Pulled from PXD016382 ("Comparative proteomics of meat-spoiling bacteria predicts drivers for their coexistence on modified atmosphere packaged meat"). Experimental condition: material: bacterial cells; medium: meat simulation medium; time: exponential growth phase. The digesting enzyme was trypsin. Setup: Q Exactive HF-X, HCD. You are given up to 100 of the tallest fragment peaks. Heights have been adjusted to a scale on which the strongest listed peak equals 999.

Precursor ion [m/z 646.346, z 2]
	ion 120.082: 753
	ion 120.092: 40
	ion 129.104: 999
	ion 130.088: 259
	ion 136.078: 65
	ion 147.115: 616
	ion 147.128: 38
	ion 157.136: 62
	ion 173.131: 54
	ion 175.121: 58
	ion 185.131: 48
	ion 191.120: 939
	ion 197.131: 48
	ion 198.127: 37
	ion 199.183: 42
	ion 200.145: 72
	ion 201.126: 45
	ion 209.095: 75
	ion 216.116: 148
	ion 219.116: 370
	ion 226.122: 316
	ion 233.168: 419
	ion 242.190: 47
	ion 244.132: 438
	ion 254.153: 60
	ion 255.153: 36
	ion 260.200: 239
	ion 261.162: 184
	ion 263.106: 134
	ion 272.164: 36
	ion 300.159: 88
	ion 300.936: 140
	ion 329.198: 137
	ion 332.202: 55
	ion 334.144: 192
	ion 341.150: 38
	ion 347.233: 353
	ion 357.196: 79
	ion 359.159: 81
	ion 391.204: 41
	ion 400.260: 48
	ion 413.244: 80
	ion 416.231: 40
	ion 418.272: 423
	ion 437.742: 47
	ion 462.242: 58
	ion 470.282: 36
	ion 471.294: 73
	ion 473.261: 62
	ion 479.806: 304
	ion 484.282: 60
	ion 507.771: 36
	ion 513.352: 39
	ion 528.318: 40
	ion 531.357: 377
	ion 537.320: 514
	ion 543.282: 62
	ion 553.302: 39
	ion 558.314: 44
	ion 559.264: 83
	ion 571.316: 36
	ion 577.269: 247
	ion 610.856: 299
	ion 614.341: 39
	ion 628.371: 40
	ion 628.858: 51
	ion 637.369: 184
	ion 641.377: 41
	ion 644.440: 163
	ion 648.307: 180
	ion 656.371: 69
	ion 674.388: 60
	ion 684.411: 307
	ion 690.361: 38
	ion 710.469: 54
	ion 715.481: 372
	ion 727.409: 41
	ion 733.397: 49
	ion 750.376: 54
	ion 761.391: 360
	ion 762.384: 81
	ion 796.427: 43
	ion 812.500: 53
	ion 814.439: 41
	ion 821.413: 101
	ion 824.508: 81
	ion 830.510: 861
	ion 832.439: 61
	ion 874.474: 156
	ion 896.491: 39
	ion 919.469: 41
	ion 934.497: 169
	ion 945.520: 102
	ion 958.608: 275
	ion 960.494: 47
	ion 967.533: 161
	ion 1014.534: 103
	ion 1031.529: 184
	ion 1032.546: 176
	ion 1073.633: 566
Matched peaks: 175.121 is y1 +R | 684.411 is y6 | 416.231 is y7^2 +M(+15.99) | 960.494 is y8 +E | 1031.529 is y9 +A | 261.162 is b2 +FI | 332.202 is b3 +A | 896.491 is y8-64 | 967.533 is y9-64 | 233.168 is a2 | 120.082 is imm(F)
Matches:
1. FIAEM(+15.99)PELLGR	90%
PTMs: oxidation on M5; Matched intensity: 14%
Looks chimeric with: AFDKDAIIASLK (2+), giving 147.115 is y1 | 219.116 is b2 | 260.200 is y2 | 334.144 is b3 | 347.233 is y3 | 418.272 is y4 | 462.242 is b4 | 531.357 is y5 | 577.269 is b5 | 644.440 is y6 | 648.307 is b6 | 715.481 is y7 | 761.391 is b7 | 830.510 is y8 | 874.474 is b8 | 945.520 is b9 | 958.608 is y9 | 1032.546 is b10 | 1073.633 is y10